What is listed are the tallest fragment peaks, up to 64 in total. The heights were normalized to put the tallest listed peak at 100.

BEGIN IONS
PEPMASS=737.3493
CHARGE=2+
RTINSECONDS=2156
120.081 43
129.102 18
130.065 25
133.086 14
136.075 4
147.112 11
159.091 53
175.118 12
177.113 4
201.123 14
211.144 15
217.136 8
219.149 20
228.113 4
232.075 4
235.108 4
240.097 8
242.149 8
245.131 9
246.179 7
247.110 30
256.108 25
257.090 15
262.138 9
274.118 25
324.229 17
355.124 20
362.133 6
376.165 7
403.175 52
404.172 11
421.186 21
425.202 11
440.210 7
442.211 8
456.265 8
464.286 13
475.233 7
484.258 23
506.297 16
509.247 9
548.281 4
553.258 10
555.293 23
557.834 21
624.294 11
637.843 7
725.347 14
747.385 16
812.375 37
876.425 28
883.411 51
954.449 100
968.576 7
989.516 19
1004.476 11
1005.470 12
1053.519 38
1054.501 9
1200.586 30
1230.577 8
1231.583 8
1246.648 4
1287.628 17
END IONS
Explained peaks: {"120.08": "imm(F)", "129.10": "y1-H2O", "136.08": "imm(Y)", "147.11": "y1", "159.09": "imm(W)", "235.11": "SF internal", "242.15": "VAA internal", "256.11": "b2-H2O", "262.14": "y2", "274.12": "b2", "403.18": "b3-H2O", "421.19": "b3", "425.20": "y3", "442.21": "y8++", "553.26": "y4", "624.29": "y5", "725.35": "y6", "812.38": "y7", "883.41": "y8", "954.45": "y9", "1053.52": "y10", "1200.59": "y11", "1287.63": "y12"}
Ranked matches:
1. WSFVAASTAQYDK [90%]
Modified residues: none; Molecular formula: C68H96N16O21; Calculated mass: 1472.6936 Da; Share of listed intensity explained: 54%; Cleavages seen: 12 of 12; From protein: Apolipophorin (NEZAVI_LOCUS2652, A0A9P0E3J0); Protein's organism: Nezara viridula; Neutral mass: 1472.684 Da

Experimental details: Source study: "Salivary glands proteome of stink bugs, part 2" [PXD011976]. Sample organism: Nezara viridula. Sample details: material: salivary glands; sex and stage: mature female; extract: soluble protein extract, trypsin digest. The peptides result from digestion with trypsin. The measurements were made on Q Exactive Plus.